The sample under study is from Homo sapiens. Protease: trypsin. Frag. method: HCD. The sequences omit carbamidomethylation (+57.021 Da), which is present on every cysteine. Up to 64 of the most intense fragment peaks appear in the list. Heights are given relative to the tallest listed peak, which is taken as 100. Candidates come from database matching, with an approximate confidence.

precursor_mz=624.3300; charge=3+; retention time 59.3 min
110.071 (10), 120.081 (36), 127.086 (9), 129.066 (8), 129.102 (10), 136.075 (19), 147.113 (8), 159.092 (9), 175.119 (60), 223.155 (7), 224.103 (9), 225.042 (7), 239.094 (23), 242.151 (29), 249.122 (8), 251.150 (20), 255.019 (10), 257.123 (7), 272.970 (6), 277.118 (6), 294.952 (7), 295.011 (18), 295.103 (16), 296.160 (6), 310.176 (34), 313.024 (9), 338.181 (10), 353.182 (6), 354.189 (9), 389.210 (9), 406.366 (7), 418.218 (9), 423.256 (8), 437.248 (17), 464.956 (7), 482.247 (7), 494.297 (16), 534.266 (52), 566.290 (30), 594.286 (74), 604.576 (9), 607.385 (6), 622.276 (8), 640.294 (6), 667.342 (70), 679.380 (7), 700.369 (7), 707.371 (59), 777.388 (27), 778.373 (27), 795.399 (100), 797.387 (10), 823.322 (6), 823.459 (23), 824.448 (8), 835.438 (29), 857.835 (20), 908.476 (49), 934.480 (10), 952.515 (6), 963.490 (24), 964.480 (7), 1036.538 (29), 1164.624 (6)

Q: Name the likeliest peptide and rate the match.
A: (ac)-HLDSVLQQLQTEVYR - probable

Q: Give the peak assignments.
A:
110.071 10 Imm-H
120.081 36 ?
127.086 9 ?
129.066 8 ?
129.102 10 ?
136.075 19 Imm-Y
147.113 8 ?
159.092 9 ?
175.119 60 y1
223.155 7 ?
224.103 9 ?
225.042 7 ?
239.094 23 ?
242.151 29 internal-LQ
249.122 8 ?
251.150 20 ?
255.019 10 ?
257.123 7 internal-QQ
272.970 6 ?
277.118 6 ?
294.952 7 ?
295.011 18 ?
295.103 16 ?
296.160 6 ?
310.176 34 ?
313.024 9 ?
338.181 10 y2
353.182 6 ?
354.189 9 b6++
389.210 9 ?
406.366 7 ?
418.218 9 b7++
423.256 8 ?
437.248 17 y3
464.956 7 ?
482.247 7 b8++
494.297 16 ?
534.266 52 ?
566.290 30 y4
594.286 74 b5
604.576 9 ?
607.385 6 ?
622.276 8 ?
640.294 6 ?
667.342 70 y5
679.380 7 a6
700.369 7 ?
707.371 59 b6
777.388 27 y6-H2O
778.373 27 y6-NH3
795.399 100 y6
797.387 10 ?
823.322 6 ?
823.459 23 ?
824.448 8 ?
835.438 29 b7
857.835 20 ?
908.476 49 y7
934.480 10 ?
952.515 6 ?
963.490 24 b8
964.480 7 ?
1036.538 29 y8
1164.624 6 ?